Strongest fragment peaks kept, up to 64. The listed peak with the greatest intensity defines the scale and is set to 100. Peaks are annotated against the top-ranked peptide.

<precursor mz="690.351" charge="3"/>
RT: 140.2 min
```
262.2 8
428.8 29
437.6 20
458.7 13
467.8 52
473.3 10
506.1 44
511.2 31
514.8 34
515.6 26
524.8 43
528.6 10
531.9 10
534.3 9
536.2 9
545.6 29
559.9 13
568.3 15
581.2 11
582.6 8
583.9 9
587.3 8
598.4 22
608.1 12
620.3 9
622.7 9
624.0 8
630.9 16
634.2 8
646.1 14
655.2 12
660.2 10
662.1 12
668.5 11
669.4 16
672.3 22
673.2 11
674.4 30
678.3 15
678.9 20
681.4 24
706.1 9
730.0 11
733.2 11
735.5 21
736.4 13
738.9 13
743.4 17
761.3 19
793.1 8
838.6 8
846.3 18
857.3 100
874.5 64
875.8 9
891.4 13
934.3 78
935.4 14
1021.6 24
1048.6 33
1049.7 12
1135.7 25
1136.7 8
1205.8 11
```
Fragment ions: y7^2+ at 467.8, b7^2+ at 511.2, y8^2+ at 524.8, b8^2+ at 568.3, b3 at 587.3, y9^2+ at 598.4, b9-H2O^2+ at 608.1, y10-H2O^2+ at 646.1, y10^2+ at 655.2, y5 or b4 at 674.4, b5-H2O at 743.4, b6 at 874.5, b13^2+ at 891.4, y7 at 934.3, y7 13C at 935.4, b7 at 1021.6, y8 at 1048.6, y8 13C at 1049.7, b8 at 1135.7, b8 13C at 1136.7
Possible sequences:
* (+229.16)-EDLSSLFNPYEQELR 0.99
PTMs: a TMT 6/10/11-plex tag on the N-terminus; Elemental formula: C89[13C]4H142N21[15N]O31; Species: Paratrimastix pyriformis; Neutral mass: 2068.031 Da; Termini: one end was not made by the enzyme

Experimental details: Sample organism: Paratrimastix pyriformis. Sample conditions: material: cells; tmt channels: differential centrifugation subcellular fractions (LOPIT). Peptides were produced with trypsin as the protease. Recorded with CID fragmentation (instrument: Orbitrap Fusion). Fragment masses are of low resolution, good to about 0.5 m/z.